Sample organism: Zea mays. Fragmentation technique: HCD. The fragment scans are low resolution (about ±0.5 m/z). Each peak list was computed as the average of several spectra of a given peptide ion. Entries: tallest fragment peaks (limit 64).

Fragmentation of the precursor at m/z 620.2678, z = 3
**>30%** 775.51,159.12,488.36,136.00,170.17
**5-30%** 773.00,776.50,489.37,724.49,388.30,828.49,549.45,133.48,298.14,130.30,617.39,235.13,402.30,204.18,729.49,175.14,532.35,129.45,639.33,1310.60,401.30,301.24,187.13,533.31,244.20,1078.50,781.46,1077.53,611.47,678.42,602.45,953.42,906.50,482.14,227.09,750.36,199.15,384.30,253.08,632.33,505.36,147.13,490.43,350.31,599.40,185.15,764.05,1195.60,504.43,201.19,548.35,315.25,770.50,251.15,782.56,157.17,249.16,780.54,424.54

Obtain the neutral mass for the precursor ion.
1857.782 Da; that is (m/z − 1.00728) times 3.

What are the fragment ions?
y1: 147.13
y2: 244.20
y3: 301.24
y4: 402.30
y5: 549.45
y6: 678.42
y7: 775.51
y7++: 388.30
y8: 906.50
y10: 1195.60
y12++: 724.49
y13++: 773.00
b2: 315.25
b7: 953.42
b11++: 729.49
y13-H2O++: 764.05
a3 or y4-H2O: 384.30
b4-NH3 or y5-NH3: 532.35
y11 or b10: 1310.60
imm(W): 159.12
y7 isotope: 776.50

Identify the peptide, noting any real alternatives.
WQPHDC(cam)EMPEFTGPK, 0.99

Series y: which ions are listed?
y1, y2, y3, y4, y5, y6, y7, y8, y10, y12 and y13.

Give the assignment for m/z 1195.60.
The signal at m/z 1195.60 corresponds to y10, namely the last 10 residues (CEMPEFTGPK), charge 1+.